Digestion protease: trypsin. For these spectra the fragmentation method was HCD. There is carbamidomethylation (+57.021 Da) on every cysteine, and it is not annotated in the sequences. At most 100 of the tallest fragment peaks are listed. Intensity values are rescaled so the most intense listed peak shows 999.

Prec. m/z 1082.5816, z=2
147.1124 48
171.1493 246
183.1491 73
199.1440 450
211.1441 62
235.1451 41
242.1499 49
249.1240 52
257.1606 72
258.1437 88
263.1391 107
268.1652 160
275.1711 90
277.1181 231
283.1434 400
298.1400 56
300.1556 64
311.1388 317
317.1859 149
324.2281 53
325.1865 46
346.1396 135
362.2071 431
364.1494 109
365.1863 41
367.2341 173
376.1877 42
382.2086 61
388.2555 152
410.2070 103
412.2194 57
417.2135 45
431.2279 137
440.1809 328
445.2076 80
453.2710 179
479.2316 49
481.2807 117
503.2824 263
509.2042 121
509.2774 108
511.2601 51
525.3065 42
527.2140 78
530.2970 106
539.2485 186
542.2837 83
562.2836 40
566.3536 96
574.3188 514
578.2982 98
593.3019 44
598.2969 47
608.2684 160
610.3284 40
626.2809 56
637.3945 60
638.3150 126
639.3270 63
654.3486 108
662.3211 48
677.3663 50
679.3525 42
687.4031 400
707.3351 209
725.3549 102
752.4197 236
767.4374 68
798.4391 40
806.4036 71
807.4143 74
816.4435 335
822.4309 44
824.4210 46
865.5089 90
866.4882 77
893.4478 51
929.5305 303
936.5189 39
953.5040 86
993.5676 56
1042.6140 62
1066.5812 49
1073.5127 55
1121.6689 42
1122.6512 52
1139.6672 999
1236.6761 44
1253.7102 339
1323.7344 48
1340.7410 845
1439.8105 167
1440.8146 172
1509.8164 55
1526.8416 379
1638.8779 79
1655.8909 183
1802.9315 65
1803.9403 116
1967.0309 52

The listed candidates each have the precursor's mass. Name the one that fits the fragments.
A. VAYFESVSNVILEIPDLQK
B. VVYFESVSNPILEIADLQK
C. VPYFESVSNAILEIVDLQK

Candidate B.

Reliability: almost certain, 99%
Interpreted peaks: 147.1124 y1 | 171.1493 a2 | 183.1491 int(PI-CO) | 199.1440 b2 | 211.1441 int(PI) | 235.1451 int(VY-CO) | 242.1499 int(LQ) | 249.1240 int(FE-CO) | 257.1606 y2-H2O | 258.1437 y2-NH3 | 263.1391 int(VY) | 275.1711 y2 | 277.1181 int(FE) | 283.1434 int(YF-CO) | 300.1556 int(IAD) | 311.1388 int(YF) | 324.2281 int(PIL) | 325.1865 int(NPI) | 346.1396 int(FES-H2O) | 362.2071 b3 | 364.1494 int(FES) | 388.2555 y3 | 410.2070 int(VYF) | 412.2194 int(SNPI) | 440.1809 int(YFE) | 453.2710 int(PILE) | 481.2807 a4 | 503.2824 y4 | 509.2774 b4 | 527.2140 int(YFES) | 539.2485 int(VYFE) | 566.3536 int(PILEI) | 574.3188 y5 | 637.3945 int(PILEIA) | 638.3150 b5 | 687.4031 y6 | 707.3351 b6-H2O | 725.3549 b6 | 798.4391 y7-H2O | 806.4036 b7-H2O | 807.4143 b7-H2O iso1 | 816.4435 y7 | 824.4210 b7 | 893.4478 b8-H2O | 929.5305 y8 | 1042.6140 y9 | 1139.6672 y10 | 1236.6761 y11-NH3 | 1253.7102 y11 | 1340.7410 y12 | 1439.8105 y13 | 1440.8146 y13 iso1 | 1509.8164 y14-NH3 | 1526.8416 y14 | 1655.8909 y15